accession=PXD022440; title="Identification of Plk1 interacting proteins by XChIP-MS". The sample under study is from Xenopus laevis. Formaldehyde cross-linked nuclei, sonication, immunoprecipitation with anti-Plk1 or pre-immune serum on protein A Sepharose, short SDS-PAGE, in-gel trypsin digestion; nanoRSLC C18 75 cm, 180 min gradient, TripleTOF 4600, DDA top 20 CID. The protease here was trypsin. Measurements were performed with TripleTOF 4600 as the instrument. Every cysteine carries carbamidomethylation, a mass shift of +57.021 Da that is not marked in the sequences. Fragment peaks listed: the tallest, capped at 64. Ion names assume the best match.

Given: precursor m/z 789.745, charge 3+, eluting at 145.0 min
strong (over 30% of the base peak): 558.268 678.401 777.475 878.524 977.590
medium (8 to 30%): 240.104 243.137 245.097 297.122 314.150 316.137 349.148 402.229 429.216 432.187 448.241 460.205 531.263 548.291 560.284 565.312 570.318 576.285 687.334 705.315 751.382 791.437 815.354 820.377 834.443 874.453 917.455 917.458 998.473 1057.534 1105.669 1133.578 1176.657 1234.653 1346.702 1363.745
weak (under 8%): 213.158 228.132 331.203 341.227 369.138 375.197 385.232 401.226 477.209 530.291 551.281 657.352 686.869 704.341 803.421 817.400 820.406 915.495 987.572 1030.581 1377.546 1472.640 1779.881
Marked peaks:
565.312 → y5
678.401 → y6
777.475 → y7
878.524 → y8
977.590 → y9
1105.669 → y10
1363.745 → y12
314.150 → b3
477.209 → b4
576.285 → b5
820.377 → b7
385.232 → y4-NH3
548.291 → y5-NH3
1346.702 → y12-NH3
297.122 → b3-NH3
558.268 → b5-H2O
243.137 → int(IE)
245.097 → int(PM[Oxidation])
316.137 → int(PM[Oxidation]A)
Peptide: QGQYVPM[Oxidation]AIEEQVTVIYAGVR
Probability: 99%
Modified residues: oxidation on M7
Chemical formula: C105H167N27O33S
Theoretical neutral mass: 2366.1940 Da
Bond coverage: 11 of 20
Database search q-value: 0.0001
Order not fixed by the main ion series: Q1-Q3, P6-M7, A8-I9, Y17-R21